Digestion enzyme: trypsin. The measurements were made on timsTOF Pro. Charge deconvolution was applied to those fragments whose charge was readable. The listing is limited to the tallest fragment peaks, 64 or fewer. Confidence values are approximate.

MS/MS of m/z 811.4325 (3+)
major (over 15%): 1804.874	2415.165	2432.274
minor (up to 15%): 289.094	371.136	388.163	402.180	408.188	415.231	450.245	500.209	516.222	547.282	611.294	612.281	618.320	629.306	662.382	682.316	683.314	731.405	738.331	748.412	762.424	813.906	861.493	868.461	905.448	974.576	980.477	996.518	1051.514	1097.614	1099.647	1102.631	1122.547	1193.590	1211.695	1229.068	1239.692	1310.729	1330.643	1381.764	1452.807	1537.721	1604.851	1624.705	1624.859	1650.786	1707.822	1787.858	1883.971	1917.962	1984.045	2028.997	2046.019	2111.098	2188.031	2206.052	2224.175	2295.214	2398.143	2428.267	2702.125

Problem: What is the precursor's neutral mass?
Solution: In daltons, 2431.276, from (m/z − 1.00728) × 3.

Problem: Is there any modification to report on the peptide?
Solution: The answer is no.

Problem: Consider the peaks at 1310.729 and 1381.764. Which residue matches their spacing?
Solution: The residue mass of alanine (A) is 71.037, which matches the gap of 71.035.

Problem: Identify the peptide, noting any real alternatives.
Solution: HALGAVAQLLQHAAAGQIFSGESR
Probability correct: 0.99

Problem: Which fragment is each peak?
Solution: y6 682.316, y9 980.477, y10 1051.514, y11 1122.547, y12 1193.590, y13 1330.643, y18 1883.971, y21 2111.098, y22 2224.175, y23 2295.214, b5 450.245, b8 748.412, b9 861.493, b10 974.576, b11 1102.631, b12 1239.692, b13 1310.729, b14 1381.764, b15 1452.807, y8-H2O 905.448, a12 1211.695, parent 2432.274

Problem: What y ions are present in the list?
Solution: y6, y9, y10, y11, y12, y13, y18, y21, y22 and y23.

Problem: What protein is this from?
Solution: IQ motif containing GTPase activating protein 3 (Iqgap3, F8VQ29), residues 1208 to 1231.

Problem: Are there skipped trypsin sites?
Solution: No.